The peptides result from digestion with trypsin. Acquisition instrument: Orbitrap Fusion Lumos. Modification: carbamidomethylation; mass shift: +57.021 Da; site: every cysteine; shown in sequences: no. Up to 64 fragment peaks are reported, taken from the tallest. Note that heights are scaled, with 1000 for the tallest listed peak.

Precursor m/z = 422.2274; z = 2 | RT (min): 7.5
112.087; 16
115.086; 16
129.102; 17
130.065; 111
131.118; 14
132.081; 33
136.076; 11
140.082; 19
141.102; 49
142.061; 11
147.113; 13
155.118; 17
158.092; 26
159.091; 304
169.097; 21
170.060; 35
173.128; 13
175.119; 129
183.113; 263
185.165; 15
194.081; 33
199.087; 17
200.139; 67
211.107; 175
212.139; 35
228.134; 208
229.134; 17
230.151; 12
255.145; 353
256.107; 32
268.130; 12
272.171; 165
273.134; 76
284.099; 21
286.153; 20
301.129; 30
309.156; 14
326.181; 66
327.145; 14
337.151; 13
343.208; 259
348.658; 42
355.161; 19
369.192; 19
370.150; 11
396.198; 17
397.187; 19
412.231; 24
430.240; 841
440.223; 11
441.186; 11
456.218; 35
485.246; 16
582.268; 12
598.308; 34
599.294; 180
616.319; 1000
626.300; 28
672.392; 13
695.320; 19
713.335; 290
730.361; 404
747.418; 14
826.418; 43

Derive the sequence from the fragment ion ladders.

The precursor's neutral mass is 842.440 Da, given m/z 422.2274 and charge 2+.

y fragments, read from the C-terminus, starting with one water and one proton (19.018):
y1 175.119: +156.101 = R
y2 272.171: +97.052 = P
y3 343.208: +71.037 = A
y4 430.240: +87.032 = S
y5 616.319: +186.079 = W
y6 730.361: +114.042 = N
MH+ minus the last y ion: 113.09 = L/I

The assignment is LNWSAPR, and calculation gives its mass as 842.440 Da. The steps do not tell L from I, so the letters chosen there are not shown by the ladders.

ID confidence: 99%
Explained peaks: {"175.119": "y1 +R", "272.171": "y2 +P", "343.208": "y3 +A", "430.240": "y4 +S", "616.319": "y5 +W", "730.361": "y6 +N", "228.134": "b2 +LN", "158.092": "y1-NH3", "255.145": "y2-NH3", "326.181": "y3-NH3", "412.231": "y4-H2O", "598.308": "y5-H2O", "599.294": "y5-NH3", "713.335": "y6-NH3", "211.107": "b2-NH3", "396.198": "b3-H2O", "397.187": "b3-NH3", "200.139": "a2", "141.102": "AP-CO internal", "169.097": "AP internal", "273.134": "NW-CO internal", "301.129": "NW internal", "112.087": "imm(R-NH3)", "159.091": "imm(W)"}